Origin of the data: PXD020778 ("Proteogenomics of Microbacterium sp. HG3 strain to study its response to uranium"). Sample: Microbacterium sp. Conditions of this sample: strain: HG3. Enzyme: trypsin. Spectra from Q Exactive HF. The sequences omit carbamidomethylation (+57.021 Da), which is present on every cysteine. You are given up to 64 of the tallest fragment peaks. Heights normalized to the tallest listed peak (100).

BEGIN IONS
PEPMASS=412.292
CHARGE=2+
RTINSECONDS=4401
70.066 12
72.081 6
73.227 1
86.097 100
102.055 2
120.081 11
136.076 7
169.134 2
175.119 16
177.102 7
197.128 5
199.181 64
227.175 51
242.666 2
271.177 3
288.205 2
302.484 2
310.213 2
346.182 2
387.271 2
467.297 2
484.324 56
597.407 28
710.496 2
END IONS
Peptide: LLLPVLR [0.95]
Elemental formula: C40H74N10O8
Measured neutral mass: 822.569 Da
Assigned peaks:
70.07: imm P
72.08: imm V
86.10: imm L/I
169.13: int(PV-CO)
175.12: y1
197.13: int(PV)
199.18: a2
227.18: b2
242.67: y4++
271.18: y2-NH3
288.21: y2
310.21: int(LPV)
387.27: y3
467.30: y4-NH3
484.32: y4
597.41: y5
710.50: y6